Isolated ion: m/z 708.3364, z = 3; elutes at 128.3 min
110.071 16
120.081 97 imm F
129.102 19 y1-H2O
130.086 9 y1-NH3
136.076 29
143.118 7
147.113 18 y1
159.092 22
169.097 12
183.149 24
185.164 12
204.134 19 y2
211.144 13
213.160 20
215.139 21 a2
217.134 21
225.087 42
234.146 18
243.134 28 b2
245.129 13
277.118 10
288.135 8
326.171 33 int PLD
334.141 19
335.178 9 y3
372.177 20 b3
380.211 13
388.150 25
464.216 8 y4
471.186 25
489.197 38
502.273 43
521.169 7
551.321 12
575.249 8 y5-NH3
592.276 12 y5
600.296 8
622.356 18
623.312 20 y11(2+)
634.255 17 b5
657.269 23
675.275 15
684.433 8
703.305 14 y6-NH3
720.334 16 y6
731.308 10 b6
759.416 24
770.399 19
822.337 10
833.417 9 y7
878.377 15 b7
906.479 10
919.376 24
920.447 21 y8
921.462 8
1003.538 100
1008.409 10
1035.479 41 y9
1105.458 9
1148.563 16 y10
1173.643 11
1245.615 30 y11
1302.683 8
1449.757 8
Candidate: LEELC[+45.9877]PFPLDSLQQEMGK (99%)
Calculated monoisotopic mass: 2121.9785 Da; Explained intensity: 40%; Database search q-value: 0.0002; Protein: 2-oxoadipate dehydrogenase complex component E1 (Dhtkd1, Q4KLP0); Position in protein: 835-852; Protein's organism: Rattus norvegicus; Neutral mass: 2121.987 Da

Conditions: Sample origin: Rattus norvegicus. The study asks how a spontaneous nonsense mutation in the Tuft1 gene, found in the BXH6 recombinant inbred rat strain, affects glucose and lipid metabolism. Liver proteomes of four wild-type and four Tuft1 mutant BXH6 rats were compared by label-free DDA proteomics. Sample details: strain: BXH6 recombinant inbred; material: liver; genotype: wild type. Proteins were subjected to digestion with trypsin. Mass spectrometer: Orbitrap Exploris 480. Fragmentation method: HCD.